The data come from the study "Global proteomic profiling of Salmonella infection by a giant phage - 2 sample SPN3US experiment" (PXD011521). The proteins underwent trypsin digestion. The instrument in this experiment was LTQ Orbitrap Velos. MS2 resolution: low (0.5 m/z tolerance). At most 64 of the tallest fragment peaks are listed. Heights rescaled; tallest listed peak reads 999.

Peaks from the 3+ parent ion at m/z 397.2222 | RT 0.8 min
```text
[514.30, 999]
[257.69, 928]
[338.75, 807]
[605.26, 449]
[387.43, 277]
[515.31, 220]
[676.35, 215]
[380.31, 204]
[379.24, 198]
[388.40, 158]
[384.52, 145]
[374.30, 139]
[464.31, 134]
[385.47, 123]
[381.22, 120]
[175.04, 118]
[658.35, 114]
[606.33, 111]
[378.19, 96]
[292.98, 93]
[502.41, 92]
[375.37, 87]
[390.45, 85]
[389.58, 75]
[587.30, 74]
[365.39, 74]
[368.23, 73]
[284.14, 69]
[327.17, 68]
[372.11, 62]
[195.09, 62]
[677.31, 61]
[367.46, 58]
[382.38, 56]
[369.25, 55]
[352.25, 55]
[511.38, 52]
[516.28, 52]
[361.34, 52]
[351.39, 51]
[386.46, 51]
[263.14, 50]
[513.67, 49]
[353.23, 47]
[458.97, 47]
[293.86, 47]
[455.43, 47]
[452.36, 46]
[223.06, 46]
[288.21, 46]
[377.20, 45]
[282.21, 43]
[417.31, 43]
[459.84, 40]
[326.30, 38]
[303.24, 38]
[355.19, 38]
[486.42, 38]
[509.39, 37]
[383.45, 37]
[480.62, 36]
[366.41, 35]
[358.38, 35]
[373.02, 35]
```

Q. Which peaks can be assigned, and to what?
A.
* 175.04 = y(1)
* 257.69 = y(4)++
* 263.14 = b(2)
* 288.21 = y(2)
* 292.98 = y(5)++
* 338.75 = b(7)++
* 378.19 = b(8)-H2O++
* 387.43 = b(8)++
* 417.31 = y(3)
* 464.31 = y(9)++
* 514.30 = y(4)
* 515.31 = y(4) iso1
* 605.26 = b(6)
* 606.33 = b(6) iso1
* 658.35 = b(7)-H2O
* 676.35 = b(7)
* 677.31 = b(7) iso1

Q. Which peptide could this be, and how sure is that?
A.
- VYLASAAPEIR [99%]